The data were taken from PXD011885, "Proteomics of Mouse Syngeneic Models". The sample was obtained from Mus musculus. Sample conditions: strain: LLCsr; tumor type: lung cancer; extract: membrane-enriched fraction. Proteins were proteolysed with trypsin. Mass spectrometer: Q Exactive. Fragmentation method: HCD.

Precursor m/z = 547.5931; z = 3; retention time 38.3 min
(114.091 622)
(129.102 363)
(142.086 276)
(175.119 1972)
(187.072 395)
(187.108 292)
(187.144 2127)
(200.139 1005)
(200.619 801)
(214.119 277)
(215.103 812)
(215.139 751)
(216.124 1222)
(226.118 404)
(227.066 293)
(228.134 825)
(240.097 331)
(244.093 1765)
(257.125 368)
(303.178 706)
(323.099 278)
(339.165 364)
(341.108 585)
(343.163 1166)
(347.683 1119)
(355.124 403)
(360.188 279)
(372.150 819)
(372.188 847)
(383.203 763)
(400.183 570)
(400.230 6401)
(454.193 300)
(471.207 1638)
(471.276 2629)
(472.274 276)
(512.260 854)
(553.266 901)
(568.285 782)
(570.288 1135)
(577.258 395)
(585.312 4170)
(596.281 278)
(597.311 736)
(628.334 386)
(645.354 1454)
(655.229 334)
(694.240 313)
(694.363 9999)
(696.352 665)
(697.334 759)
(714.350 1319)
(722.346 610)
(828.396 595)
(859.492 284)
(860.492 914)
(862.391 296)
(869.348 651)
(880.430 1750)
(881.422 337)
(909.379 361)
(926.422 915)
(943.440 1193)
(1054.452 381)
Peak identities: y1 175.119, y2 303.178, y3 400.230, y3++ 200.619, y5 585.312, y6 714.350, y7 828.396, b2 215.103, b3 343.163, b5 570.288, y3-NH3 383.203, y5-NH3 568.285, y6-NH3 697.334, y9-NH3 1054.452, b4-NH3 454.193, b5-NH3 553.266, a2 187.108, int. QV-CO 200.139, int. PQ 226.118, int. QV 228.134, int. DQ 244.093, int. QQ 257.125, int. DQQ 372.150
Likeliest peptide: VDQQVQDNENAPQR
Confidence: 99%
Elemental formula: C65H105N23O27 | Share of listed intensity explained: 43% | Bond coverage: 9 of 13 | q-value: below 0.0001 | Protein match: Proliferation marker protein Ki-67 (Mki67, E9PVX6) | Location: 854-867 | Organism: Mus musculus | Precursor neutral mass: 1639.757 Da